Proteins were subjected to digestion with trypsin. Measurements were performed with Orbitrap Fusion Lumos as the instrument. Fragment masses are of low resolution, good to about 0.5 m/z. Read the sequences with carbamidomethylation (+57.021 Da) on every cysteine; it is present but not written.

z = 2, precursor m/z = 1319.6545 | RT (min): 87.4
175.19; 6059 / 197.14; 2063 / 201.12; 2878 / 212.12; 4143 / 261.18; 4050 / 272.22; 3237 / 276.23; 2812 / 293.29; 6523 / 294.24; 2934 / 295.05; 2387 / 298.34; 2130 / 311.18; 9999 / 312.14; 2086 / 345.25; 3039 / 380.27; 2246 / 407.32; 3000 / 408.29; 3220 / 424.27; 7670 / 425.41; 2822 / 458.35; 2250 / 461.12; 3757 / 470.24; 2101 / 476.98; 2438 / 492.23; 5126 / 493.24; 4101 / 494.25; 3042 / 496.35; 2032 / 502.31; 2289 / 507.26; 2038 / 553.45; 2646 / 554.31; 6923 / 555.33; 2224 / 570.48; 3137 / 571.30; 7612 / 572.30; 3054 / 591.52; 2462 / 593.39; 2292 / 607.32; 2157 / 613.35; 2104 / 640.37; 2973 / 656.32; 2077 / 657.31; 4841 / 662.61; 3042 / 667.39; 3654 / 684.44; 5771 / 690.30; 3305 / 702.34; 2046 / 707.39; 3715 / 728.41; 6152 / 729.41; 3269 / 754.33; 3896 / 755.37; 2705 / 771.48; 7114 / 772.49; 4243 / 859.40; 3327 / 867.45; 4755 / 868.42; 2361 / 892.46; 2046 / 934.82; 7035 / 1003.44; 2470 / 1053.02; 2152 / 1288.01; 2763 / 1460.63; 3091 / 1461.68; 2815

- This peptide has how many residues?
  Number of residues: 25.

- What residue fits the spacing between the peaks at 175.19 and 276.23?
  The step is 101.04; threonine (T) has residue mass 101.05 and matches it.

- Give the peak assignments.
  y1+ +R 175.19; y2+ +T 276.23; y4+ +LL 502.31; y6+ +PE 728.41; y7+ +M 859.40; y13+ 1460.63; y18++ 934.82; b2+ +NP 212.12; b3+ +V 311.18; b4+ +L 424.27; b5+ +M[Oxidation] 571.30; b6+ +L 684.44; b7+ +S 771.48; y5-H2O+ 613.35; b4-NH3+ 407.32; b5-NH3+ 554.31; b6-NH3+ 667.39; b7-NH3+ 754.33; a6+ 656.32; b4+ 13C 425.41; b5-NH3+ 13C 555.33; b5+ 13C 572.30; y6+ 13C 729.41; b7+ 13C 772.49; y13+ 13C 1461.68

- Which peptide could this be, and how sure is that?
  NPVLM[Oxidation]LSPGPGVPSEAGCMPELLTR
Posterior probability: 99%

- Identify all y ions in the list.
  y1, y2, y4, y6, y7, y13 and y18.

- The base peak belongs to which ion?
  For m/z 311.18, the assignment is b3+: the first 3 residues (NPV), charge 1+.

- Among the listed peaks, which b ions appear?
  b2, b3, b4, b5, b6 and b7.

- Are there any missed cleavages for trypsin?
  Missed sites: 0.